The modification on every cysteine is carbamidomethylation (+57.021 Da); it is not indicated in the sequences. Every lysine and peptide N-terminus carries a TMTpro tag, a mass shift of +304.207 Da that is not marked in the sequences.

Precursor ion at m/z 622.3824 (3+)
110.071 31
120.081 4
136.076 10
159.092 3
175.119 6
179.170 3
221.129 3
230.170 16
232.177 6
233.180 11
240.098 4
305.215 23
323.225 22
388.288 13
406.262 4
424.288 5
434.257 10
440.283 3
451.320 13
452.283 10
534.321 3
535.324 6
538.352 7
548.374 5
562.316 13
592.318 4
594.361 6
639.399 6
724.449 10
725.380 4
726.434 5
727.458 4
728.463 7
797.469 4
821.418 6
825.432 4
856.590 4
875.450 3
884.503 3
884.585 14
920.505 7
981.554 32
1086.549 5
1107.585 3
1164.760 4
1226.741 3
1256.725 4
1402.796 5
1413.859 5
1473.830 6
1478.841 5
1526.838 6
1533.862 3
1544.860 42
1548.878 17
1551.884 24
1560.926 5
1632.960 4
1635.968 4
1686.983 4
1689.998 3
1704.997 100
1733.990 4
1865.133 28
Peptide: FKPSASTSK
Confidence: 99%
PTMs: only the fixed ones
Monoisotopic mass: 1864.1240 Da
Explained intensity: 26%
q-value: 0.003
Source protein: Electrogenic aspartate/glutamate antiporter SLC25A13, mitochondrial (Slc25a13, F1LZW6)
Taxon: Rattus norvegicus
Cleavage: one end was not made by the enzyme
Order not fixed by the main ion series: none
Ion assignments: 120.08: imm(F); 305.22: tag ion; 424.29: a1; 451.32: y1; 452.28: b1; 538.35: y2; 639.40: y3; 726.43: y4; 797.47: y5; 856.59: a2; 884.50: y6; 884.59: b2; 981.55: y7; 1226.74: b6; 1413.86: y8; 1865.13: precursor

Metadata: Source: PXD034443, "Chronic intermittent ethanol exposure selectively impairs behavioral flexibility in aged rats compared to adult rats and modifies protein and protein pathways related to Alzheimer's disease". Sample organism: Rattus norvegicus. Recorded for this sample: material: hippocampus; time: aged (70 weeks old at start); tmt mix: ethanol gavage and water gavage rats; fraction: 22. The protein sample was treated with trypsin for digestion. Spectrometer: Q Exactive HF.